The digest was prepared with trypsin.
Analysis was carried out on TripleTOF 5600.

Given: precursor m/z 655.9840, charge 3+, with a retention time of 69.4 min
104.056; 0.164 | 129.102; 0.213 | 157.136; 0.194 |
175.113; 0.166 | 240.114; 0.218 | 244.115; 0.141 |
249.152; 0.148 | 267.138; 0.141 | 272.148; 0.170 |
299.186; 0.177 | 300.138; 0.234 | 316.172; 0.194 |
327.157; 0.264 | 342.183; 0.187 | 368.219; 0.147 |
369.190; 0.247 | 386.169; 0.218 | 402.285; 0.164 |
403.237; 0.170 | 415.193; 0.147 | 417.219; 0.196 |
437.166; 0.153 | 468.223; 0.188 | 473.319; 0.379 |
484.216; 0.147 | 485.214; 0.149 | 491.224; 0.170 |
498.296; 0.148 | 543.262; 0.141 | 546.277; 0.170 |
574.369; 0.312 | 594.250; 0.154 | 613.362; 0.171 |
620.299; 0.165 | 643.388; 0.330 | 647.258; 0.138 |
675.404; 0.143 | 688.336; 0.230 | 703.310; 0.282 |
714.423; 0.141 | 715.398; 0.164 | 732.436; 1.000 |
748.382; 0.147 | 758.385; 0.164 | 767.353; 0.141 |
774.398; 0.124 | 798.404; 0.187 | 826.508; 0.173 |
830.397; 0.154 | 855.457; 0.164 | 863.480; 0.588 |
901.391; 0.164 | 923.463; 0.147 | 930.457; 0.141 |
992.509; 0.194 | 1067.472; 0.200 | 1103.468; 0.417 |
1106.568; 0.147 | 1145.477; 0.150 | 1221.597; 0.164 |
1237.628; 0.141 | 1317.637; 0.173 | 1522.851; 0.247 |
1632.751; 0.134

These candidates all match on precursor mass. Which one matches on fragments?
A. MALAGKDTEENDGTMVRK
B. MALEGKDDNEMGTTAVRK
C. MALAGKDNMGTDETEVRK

It is B, MALEGKDDNEMGTTAVRK. Matched fragment ions of the b and y series: 2 for A, 11 for B and 2 for C.

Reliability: 0.99
Ion assignments:
- 129.102: y(1)-H2O
- 316.172: b(3)
- 402.285: y(3)
- 473.319: y(4)
- 484.216: b(5)-H2O
- 574.369: y(5)
- 675.404: y(6)
- 714.423: y(7)-H2O
- 715.398: y(7)-NH3
- 732.436: y(7)
- 863.480: y(8)
- 992.509: y(9)
- 1103.468: b(10)
- 1106.568: y(10)
- 1221.597: y(11)
- 1632.751: y(15)-H2O